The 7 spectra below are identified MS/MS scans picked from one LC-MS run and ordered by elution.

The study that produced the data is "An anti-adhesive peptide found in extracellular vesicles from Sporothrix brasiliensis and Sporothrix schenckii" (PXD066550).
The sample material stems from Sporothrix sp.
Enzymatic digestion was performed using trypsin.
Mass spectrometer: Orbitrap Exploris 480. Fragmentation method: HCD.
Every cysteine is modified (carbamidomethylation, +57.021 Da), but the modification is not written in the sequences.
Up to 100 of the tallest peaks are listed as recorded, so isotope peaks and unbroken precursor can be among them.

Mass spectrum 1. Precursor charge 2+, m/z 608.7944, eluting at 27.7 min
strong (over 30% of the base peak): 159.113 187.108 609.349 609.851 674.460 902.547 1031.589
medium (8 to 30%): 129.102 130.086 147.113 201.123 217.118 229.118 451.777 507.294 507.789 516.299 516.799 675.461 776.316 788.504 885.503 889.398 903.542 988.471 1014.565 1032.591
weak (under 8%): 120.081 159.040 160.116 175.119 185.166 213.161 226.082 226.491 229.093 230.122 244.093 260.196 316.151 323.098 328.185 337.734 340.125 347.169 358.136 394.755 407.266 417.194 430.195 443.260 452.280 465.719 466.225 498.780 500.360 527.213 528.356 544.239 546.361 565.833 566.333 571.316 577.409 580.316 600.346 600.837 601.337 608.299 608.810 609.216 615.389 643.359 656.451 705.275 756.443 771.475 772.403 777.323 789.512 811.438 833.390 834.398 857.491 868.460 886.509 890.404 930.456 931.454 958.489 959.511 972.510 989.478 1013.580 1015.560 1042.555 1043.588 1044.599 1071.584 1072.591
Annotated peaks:
mz,ion
175.12,y1
347.17,y3
705.28,y6
776.32,y7
889.40,y8
988.47,y9
229.12,b2
328.19,b3
201.12,a2
230.12,b2 isotope
777.32,y7 isotope
890.40,y8 isotope
989.48,y9 isotope
Match: VEVIANEDGDR (confidence 0.90)
Calculated mass: 1215.5731 Da
Matched intensity: 12%
Bonds covered: 6 of 10

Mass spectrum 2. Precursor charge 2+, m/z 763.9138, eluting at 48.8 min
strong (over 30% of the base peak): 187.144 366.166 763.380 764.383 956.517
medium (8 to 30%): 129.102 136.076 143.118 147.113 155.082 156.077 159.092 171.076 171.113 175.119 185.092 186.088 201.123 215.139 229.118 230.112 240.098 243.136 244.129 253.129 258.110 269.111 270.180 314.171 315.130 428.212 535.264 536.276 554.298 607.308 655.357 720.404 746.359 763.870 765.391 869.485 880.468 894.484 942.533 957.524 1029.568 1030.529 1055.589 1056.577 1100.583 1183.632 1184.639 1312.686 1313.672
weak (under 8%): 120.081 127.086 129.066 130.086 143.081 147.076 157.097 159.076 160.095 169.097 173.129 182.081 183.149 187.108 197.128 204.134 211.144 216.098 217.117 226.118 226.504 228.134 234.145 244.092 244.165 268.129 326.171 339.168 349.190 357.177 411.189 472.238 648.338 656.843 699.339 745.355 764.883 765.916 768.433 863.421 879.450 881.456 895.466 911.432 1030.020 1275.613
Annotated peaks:
mz,ion
175.12,y1
655.36,y5
768.43,y6
869.49,y7
956.52,y8
1055.59,y9
1183.63,y10
1312.69,y11
656.84,y11 2+
215.14,b2
472.24,b4
648.34,y11-NH3 2+
197.13,b2-H2O
326.17,b3-H2O
187.14,a2
339.17,int EQV-H2O
357.18,int EQV
957.52,y8 isotope
1184.64,y10 isotope
Match: TLEQVSTLHETIR (confidence 0.99)
Calculated mass: 1525.8100 Da
Matched intensity: 20%
Bonds covered: 8 of 12

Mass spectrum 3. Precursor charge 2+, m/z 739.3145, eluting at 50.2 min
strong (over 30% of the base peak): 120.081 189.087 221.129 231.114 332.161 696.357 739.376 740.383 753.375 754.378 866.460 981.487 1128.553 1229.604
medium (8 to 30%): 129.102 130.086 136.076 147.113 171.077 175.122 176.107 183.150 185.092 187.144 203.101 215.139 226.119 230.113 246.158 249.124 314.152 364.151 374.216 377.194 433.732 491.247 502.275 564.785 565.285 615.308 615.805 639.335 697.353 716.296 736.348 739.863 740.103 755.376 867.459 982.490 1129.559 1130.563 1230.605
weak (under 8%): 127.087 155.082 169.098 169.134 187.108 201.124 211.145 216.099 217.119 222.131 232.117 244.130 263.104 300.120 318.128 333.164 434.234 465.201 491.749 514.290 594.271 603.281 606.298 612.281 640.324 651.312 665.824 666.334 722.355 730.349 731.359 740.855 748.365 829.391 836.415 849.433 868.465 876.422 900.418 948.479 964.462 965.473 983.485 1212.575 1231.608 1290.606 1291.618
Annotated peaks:
mz,ion
147.11,y1
716.30,y6
829.39,y7
900.42,y8
203.10,b2
318.13,b3
129.10,y1-H2O
130.09,y1-NH3
217.12,y2-NH3
836.42,y8-CH4SO
185.09,b2-H2O
300.12,b3-H2O
136.08,imm. Y
Match: TTDMEAIYDM[Oxidation]GSK (confidence 0.90)
Calculated mass: 1476.6112 Da
Matched intensity: 9%
Bonds covered: 6 of 12

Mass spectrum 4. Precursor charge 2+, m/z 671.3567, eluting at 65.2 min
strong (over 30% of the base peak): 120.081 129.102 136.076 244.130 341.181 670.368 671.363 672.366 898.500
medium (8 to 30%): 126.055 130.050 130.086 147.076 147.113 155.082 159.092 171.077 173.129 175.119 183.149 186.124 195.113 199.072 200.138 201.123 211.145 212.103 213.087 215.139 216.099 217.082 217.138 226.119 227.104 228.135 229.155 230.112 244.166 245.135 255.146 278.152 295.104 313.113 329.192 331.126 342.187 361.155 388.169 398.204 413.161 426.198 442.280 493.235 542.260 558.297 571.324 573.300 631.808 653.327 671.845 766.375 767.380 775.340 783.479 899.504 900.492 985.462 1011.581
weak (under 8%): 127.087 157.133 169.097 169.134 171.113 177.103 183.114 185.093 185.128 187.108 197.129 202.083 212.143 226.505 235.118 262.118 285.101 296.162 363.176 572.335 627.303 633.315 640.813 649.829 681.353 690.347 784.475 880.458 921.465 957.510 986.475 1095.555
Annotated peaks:
mz,ion
175.12,y1
329.19,y3
442.28,y4
571.32,y5
783.48,y7
898.50,y8
1011.58,y9
217.08,b2
331.13,b3
255.15,y2-NH3
199.07,b2-H2O
313.11,b3-H2O
426.20,b4-H2O
899.50,y8 isotope
Match: DTNIDLVEIGPR (confidence 0.99)
Calculated mass: 1340.6936 Da
Matched intensity: 17%
Bonds covered: 8 of 11

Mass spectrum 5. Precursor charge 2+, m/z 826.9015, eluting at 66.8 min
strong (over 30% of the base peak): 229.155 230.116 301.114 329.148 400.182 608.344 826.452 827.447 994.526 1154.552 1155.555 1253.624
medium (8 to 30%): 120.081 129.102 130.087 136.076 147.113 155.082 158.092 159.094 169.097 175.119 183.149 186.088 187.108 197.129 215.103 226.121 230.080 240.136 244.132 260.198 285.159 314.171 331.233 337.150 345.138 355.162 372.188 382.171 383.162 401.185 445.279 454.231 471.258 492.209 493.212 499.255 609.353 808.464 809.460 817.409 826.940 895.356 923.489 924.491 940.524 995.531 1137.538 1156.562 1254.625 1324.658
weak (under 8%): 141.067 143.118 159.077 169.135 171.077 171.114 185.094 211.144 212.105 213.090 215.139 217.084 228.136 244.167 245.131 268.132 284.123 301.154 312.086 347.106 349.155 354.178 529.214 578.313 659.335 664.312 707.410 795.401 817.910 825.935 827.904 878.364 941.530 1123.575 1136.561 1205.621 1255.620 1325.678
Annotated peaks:
mz,ion
147.11,y1
260.20,y2
331.23,y3
445.28,y4
608.34,y5
707.41,y6
808.46,y7
923.49,y8
994.53,y9
1154.55,y10
1253.62,y11
1324.66,y12
215.10,b2
329.15,b3
400.18,b4
499.26,b5
129.10,y1-H2O
130.09,y1-NH3
1136.56,y10-H2O
1137.54,y10-NH3
382.17,b4-H2O
383.16,b4-NH3
187.11,a2
301.15,a3
372.19,a4
471.26,a5
143.12,int AV-CO
158.09,int NA-CO
171.11,int AV
186.09,int NA
217.08,int DT
230.08,int DN
285.16,int NAV
301.11,int DNA
347.11,int CAD
136.08,imm. Y
401.19,b4 isotope
809.46,y7 isotope
924.49,y8 isotope
995.53,y9 isotope
1155.56,y10 isotope
1156.56,y10 2nd isotope
1254.63,y11 isotope
1255.62,y11 2nd isotope
Match: VDNAVCADTVYNAIK (confidence 0.99)
Calculated mass: 1651.7876 Da
Matched intensity: 57%
Bonds covered: 13 of 14
From protein: D-xylose reductase (xyl1, A0ABP0CP68)

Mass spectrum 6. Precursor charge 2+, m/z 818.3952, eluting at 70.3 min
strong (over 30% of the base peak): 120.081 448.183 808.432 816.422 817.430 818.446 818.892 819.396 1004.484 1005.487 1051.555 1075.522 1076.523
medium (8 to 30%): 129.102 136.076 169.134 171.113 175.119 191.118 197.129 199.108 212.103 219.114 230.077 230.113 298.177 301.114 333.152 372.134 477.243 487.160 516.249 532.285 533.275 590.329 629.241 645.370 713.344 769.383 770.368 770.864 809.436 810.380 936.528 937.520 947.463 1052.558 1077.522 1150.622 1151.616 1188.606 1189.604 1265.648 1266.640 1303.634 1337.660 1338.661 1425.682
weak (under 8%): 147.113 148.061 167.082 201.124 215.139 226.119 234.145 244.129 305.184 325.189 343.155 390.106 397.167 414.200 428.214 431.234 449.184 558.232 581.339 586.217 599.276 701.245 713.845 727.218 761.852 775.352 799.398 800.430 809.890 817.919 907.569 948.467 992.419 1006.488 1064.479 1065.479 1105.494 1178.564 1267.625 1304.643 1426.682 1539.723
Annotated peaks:
mz,ion
175.12,y1
477.24,y5
590.33,y6
816.42,y8
947.46,y9
1004.48,y10
1075.52,y11
1188.61,y12
1303.63,y13
219.11,b2
448.18,b4
799.40,y8-NH3
191.12,a2
301.11,int AND
414.20,int ANDI
120.08,imm. F
449.18,b4 isotope
817.43,y8 isotope
948.47,y9 isotope
1005.49,y10 isotope
1006.49,y10 2nd isotope
1076.52,y11 isotope
1077.52,y11 2nd isotope
1189.60,y12 isotope
1304.64,y13 isotope
Match: FANDIAGMPELGSTGR (confidence 0.99)
Calculated mass: 1634.7723 Da
Matched intensity: 40%
Bonds covered: 10 of 15
From protein: Ndufs1 NADH-ubiquinone oxidoreductase subunit (NdufS1, A0ABP0BDI1)

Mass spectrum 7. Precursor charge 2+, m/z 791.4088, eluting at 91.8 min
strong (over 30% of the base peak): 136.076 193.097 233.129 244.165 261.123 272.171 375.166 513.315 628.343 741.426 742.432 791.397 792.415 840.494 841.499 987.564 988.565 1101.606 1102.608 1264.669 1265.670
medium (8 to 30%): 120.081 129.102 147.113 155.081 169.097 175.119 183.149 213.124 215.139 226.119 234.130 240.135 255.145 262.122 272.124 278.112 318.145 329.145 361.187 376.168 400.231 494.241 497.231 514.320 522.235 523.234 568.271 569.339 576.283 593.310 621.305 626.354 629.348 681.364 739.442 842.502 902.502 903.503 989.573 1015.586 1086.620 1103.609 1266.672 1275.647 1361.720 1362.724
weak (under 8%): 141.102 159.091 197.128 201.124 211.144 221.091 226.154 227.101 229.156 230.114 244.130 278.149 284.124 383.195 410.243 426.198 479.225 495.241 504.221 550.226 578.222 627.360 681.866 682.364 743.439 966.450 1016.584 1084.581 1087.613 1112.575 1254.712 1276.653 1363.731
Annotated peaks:
mz,ion
175.12,y1
272.17,y2
400.23,y3
513.32,y4
628.34,y5
741.43,y6
840.49,y7
987.56,y8
1101.61,y9
1264.67,y10
1361.72,y11
681.36,y11 2+
221.09,b2
318.15,b3
255.15,y2-NH3
1084.58,y9-NH3
578.22,b5-NH3
193.10,a2
226.12,int QP
233.13,int YP-CO
261.12,int YP
278.11,int YN
361.19,int NFV
375.17,int PYN
522.24,int PYNF
621.31,int PYNFV
120.08,imm. F
136.08,imm. Y
234.13,int YP-CO isotope
376.17,int PYN isotope
514.32,y4 isotope
523.23,int PYNF isotope
629.35,y5 isotope
681.87,y11 2+ isotope
682.36,y11 2+ 2nd isotope
742.43,y6 isotope
743.44,y6 2nd isotope
841.50,y7 isotope
842.50,y7 2nd isotope
988.57,y8 isotope
989.57,y8 2nd isotope
1102.61,y9 isotope
1103.61,y9 2nd isotope
1265.67,y10 isotope
1266.67,y10 2nd isotope
1362.72,y11 isotope
1363.73,y11 2nd isotope
Match: GYPYNFVLDLQPR (confidence 0.99)
Calculated mass: 1580.7987 Da
Matched intensity: 71%
Bonds covered: 11 of 12